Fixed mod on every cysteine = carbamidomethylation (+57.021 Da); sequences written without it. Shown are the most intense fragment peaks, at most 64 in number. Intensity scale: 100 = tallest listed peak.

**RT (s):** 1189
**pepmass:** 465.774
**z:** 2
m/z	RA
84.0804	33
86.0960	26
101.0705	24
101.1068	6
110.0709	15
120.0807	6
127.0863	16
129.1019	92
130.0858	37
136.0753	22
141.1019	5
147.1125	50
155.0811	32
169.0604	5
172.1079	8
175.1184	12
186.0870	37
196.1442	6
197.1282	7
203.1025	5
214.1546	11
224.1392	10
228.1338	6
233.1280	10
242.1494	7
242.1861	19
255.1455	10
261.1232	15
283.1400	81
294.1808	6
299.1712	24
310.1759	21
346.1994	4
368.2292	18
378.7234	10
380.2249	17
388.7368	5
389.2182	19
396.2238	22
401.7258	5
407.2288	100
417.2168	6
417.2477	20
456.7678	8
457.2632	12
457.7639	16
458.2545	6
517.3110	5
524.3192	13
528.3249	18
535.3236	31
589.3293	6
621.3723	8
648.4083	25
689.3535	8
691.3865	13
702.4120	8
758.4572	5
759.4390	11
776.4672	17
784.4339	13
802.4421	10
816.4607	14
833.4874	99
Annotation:
407.2288 y3
833.4874 y7
129.1019 y1-H2O
283.1400 b3
147.1125 y1
130.0858 y1-NH3
186.0870 int GQ
84.0804 imm. K-NH3
155.0811 b2
535.3236 y4
86.0960 imm. L/I
648.4083 y5
299.1712 int GQI
101.0705 imm. Q
136.0753 imm. Y
396.2238 b4
310.1759 y2
417.2477 y7²⁺
242.1861 int IK
389.2182 y3-H2O
368.2292 a4
776.4672 y6
380.2249 y6-NH3²⁺
127.0863 a2
261.1232 int PY
816.4607 y7-NH3
784.4339 b7
524.3192 b5
457.2632 precursor-NH3²⁺
214.1546 int QI-CO
759.4390 y6-NH3
255.1455 a3
233.1280 int PY-CO
456.7678 precursor-H2O²⁺
621.3723 b6
242.1494 int QI
101.1068 imm. K
517.3110 y4-H2O
388.7368 y6²⁺
Peptide: PGQIKPYK 0.99
Modified residues: none | Formula: C44H71N11O11 | Theoretical neutral mass: 929.5335 Da | Share of listed intensity explained: 83% | Precursor neutral mass: 929.533 Da | Peptide ends: one end was not made by the enzyme | Residues the ladder does not order: none

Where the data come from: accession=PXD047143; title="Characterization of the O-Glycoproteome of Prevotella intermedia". The sample analysed here came from Prevotella intermedia ATCC 25611 = DSM 20706. Sample details: strain: ATCC 25611. The digesting enzyme was trypsin. What were the spectra measured on? Orbitrap Fusion Lumos.